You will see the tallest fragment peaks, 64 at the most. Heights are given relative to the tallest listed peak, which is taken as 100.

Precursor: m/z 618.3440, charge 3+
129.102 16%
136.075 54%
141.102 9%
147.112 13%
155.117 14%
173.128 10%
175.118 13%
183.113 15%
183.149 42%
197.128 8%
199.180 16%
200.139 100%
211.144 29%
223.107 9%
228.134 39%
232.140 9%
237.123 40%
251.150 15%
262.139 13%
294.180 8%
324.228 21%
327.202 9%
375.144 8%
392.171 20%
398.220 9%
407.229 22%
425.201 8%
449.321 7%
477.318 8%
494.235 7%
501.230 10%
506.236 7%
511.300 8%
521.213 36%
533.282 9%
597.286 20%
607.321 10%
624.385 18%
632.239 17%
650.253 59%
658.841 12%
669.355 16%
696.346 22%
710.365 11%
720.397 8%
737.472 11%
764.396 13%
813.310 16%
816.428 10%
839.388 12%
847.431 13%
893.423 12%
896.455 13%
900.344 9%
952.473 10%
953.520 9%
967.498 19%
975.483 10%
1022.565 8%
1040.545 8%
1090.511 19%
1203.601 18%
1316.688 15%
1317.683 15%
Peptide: NIVPILLDQHITAYDK 99%
Matched intensity: 40% | Bonds covered: 12 of 15 | Residues whose order the peaks leave open: N1-I2, P4-I5, T12-A13
Peak assignments:
- y1, 147.11
- y2, 262.14
- y3, 425.20
- y5, 597.29
- y6, 710.37
- y7, 847.43
- y8, 975.48
- y9, 1090.51
- y10, 1203.60
- y11, 1316.69
- y11^2+, 658.84
- b2, 228.13
- b3, 327.20
- y1-H2O, 129.10
- b4-NH3, 407.23
- a2, 200.14
- internal-PIL, 324.23
- internal-LDQH, 494.24
- imm. Y, 136.08
- y11 isotope, 1317.68

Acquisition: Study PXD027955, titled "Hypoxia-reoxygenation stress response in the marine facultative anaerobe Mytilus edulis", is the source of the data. The sample is from Mytilus edulis. Sample conditions: material: digestive gland mitochondria; extract: phosphoprotein enrichment; treatment: normoxic control. Peptides were generated by digestion with trypsin. These spectra were measured on Q Exactive.